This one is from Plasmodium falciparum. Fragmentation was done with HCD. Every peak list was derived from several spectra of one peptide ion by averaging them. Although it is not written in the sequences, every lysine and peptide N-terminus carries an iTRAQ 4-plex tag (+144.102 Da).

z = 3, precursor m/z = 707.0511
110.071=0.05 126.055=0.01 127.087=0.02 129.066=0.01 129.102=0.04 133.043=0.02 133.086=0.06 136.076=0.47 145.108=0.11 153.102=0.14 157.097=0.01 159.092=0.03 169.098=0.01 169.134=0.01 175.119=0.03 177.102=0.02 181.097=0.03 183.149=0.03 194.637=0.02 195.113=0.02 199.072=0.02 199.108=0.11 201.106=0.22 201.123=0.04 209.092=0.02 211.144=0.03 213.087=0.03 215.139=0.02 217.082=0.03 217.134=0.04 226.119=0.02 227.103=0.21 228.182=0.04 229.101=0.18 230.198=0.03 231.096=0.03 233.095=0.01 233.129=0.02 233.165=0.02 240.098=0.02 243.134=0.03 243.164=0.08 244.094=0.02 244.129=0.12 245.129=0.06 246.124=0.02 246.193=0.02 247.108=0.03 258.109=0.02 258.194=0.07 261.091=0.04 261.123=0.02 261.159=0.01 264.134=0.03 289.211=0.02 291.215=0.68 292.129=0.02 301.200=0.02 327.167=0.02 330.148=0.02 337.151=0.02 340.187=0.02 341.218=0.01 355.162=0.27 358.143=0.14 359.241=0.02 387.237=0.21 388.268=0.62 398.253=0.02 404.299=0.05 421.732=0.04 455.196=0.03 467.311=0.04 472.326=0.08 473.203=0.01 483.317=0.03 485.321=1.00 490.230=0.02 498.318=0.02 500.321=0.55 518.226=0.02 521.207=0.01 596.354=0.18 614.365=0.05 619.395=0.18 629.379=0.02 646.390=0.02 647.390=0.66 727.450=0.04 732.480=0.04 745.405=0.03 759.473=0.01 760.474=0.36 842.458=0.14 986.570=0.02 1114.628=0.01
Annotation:
y1 +K 291.215
y2 +P 388.268
y2^2+ 194.637
y3 +P 485.321
y3^2+ 243.164
y4 +E 614.365
y5 +M 745.405
y6 +P 842.458
y6^2+ 421.732
b1 +L 258.194
b2 +E 387.237
b3 +L 500.321
b4 +F 647.390
b5 +L 760.474
b7 +PE 986.570
b8 +Q 1114.628
y3-18 467.311
y4-18 596.354
b4-18 629.379
a1 230.198
a2 359.241
a3 472.326
a4 619.395
a5 732.480
int. LP-28 183.149
int. PP 195.113
int. PE-28 199.108
int. PM-28 201.106
int. PE-18 209.092
int. LP 211.144
int. EL-28 215.139
int. PE 227.103
int. PM 229.101
int. ME-28 233.095
int. YP-28 233.129
int. LF-28 233.165
int. EQ-18 240.098
int. EL 243.134
int. EQ 258.109
int. ME 261.091
int. YP 261.123
int. LF 261.159
int. QY-28 264.134
int. QY 292.129
int. PEQ-18 337.151
int. LPE 340.187
int. PEQ 355.162
int. PME 358.143
int. PMEP 455.196
int. PEQY 518.226
int. YPME 521.207
imm Y 136.076
cleaved tag 145.108
Proposed peptides: {"LELFLPEQYPMEPPK": "almost certain"}
Modifications: only the fixed ones | Monoisotopic mass: 2118.1315 Da | Intensity explained: 85% | Cleavages seen: 13 of 14 | Residues the ladder does not order: P6-E7